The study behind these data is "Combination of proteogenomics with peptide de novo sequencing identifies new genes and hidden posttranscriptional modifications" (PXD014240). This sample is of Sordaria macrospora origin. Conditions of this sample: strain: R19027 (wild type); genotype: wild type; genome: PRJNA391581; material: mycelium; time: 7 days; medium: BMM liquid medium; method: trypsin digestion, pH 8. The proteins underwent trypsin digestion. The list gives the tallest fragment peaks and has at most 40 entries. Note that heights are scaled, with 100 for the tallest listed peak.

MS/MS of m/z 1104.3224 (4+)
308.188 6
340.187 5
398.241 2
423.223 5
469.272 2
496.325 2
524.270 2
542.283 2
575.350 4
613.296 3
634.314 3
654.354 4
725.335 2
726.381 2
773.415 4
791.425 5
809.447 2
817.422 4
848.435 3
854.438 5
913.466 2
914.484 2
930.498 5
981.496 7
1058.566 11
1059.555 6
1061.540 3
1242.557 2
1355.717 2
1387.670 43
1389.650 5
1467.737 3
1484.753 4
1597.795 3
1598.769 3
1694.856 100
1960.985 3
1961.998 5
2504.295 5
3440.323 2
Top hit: NGILAGQYIQPVTEWIQPELTTPGLPPIPNDFSAMEHLVK
Conf.: probable, 90%
Molecular formula: C203H313N49O59S
Precursor error: -2.6 ppm
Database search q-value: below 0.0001
Protein: Uncharacterized protein (SMACR_07603, A0A8S8ZY62)
Organism: Sordaria macrospora
Order taken from the database: N1-L4, G6-Q7, P11-T13, W15-T22, P23-L25, P27-I28, P29-D31, S33-E36, H37-K40
Fragment assignments:
340.187 → internal PEL
398.241 → b4
469.272 → b5
496.325 → y4
542.283 → internal PELTT
575.350 → internal PGLPPI
613.296 → internal PVTEW
634.314 → internal PPIPND
654.354 → b7
726.381 → internal PVTEWI
809.447 → y7-H2O
817.422 → b8
913.466 → b9-NH3
914.484 → y8
930.498 → b9
981.496 → y18²⁺
1058.566 → b10
1061.540 → y9
1355.717 → b13
1387.670 → y12
1467.737 → b14-NH3
1484.753 → b14
1597.795 → y14
1694.856 → y15
1961.998 → y18